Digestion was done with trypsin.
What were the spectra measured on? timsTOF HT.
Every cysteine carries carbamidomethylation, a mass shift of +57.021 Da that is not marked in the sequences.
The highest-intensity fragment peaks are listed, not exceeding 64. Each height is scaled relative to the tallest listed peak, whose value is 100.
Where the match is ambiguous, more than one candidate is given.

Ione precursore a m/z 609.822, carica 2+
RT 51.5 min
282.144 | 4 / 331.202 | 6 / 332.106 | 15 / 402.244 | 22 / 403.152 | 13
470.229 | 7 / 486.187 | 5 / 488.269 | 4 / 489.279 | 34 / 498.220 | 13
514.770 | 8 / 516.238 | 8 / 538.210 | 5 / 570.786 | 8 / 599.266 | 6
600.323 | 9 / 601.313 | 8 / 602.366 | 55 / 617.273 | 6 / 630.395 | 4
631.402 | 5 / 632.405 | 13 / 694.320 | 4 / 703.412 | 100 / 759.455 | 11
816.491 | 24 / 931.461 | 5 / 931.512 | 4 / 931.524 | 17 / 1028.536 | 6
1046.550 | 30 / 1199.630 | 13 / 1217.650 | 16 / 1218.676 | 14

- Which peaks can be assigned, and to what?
  703.41 (y7), 602.37 (y6), 489.28 (y5), 1046.55 (y10), 816.49 (y8), 402.24 (y4), 931.52 (y9), 498.22 (b5-H2O), 403.15 (b4), 601.31 (precursor-NH3++), 516.24 (b5), 514.77 (y10-H2O++), 617.27 (b6), 599.27 (b6-H2O), 331.20 (y3), 1028.54 (y10-H2O)

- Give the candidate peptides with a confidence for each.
  ATDDLTLSAGVR (high)

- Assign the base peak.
  At m/z 703.412: y7, corresponding to the last 7 residues (TLSAGVR), charge 1+.

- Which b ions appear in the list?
  b4, b5 and b6.

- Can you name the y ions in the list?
  y3, y4, y5, y6, y7, y8, y9 and y10.

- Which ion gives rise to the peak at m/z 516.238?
  For m/z 516.238, the assignment is b5: the first 5 residues (ATDDL), charge 1+.